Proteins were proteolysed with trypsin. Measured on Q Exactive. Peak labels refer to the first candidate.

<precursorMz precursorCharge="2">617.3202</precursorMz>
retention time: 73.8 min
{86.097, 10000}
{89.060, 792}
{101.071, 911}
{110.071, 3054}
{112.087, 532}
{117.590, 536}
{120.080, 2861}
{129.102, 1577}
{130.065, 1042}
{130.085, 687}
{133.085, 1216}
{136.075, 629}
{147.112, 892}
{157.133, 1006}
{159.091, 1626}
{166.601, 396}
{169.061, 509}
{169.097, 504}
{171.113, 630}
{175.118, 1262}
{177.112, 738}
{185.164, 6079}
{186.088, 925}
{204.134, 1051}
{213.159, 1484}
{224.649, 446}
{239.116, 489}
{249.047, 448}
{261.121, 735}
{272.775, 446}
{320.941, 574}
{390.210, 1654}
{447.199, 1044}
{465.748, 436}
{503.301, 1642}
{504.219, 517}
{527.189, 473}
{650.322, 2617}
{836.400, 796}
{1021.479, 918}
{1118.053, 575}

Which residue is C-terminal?
K, lysine.

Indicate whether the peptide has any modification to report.
No.

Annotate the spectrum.
y1 147.112, y2 204.134, y3 390.210, y5 650.322, y6 836.400, y8 1021.479, b2 213.159, y1-H2O 129.102, y1-NH3 130.085, a2 185.164, internal LG 171.113, internal GQ 186.088, internal PY 261.121, internal WPY 447.199, internal PYWG 504.219, imm(L/I) 86.097, imm(Q) 101.071, imm(Y) 136.075, imm(W) 159.091

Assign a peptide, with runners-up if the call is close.
1. VLGQWPYWGK, 99%